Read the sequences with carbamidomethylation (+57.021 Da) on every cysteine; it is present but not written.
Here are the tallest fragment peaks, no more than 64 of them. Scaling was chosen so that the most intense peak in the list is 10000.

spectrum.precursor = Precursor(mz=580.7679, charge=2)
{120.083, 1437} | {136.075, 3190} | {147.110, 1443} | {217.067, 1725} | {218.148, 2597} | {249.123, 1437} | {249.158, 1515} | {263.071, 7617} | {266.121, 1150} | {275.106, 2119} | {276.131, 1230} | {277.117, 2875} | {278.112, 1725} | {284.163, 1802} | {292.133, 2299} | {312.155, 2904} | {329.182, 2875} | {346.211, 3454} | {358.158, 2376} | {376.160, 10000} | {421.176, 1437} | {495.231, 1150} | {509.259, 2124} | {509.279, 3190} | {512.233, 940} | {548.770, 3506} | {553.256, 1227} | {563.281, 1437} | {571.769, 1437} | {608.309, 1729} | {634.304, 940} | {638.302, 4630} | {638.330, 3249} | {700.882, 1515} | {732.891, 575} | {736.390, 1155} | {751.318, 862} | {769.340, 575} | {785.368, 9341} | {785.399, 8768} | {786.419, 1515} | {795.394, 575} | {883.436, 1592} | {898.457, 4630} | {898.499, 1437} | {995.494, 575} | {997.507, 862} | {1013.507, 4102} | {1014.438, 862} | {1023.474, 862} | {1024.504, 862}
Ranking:
- M[Oxidation]DLFEYQAK, 99%
Calculated mass: 1159.5220 Da; Intensity explained: 53%; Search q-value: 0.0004; Residues the ladder does not order: none
Ion assignments:
- 218.148: y2
- 346.211: y3
- 509.279: y4
- 638.330: y5
- 785.368: y6
- 898.457: y7
- 1013.507: y8
- 263.071: b2
- 376.160: b3
- 1014.438: b8
- 329.182: y3-17
- 995.494: y8-18
- 548.770: parent-64(2+)
- 571.769: parent-18(2+)
- 292.133: internal YQ
- 421.176: internal EYQ
- 120.083: Imm-F
- 136.075: Imm-Y

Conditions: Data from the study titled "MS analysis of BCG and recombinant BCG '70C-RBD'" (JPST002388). Sample details: organism: Mycobacterium bovis BCG; medium: Sauton medium; extract: SDS-PAGE gel band, in-gel trypsin digest. The protease used was trypsin. The peptides were measured on TripleTOF 5600.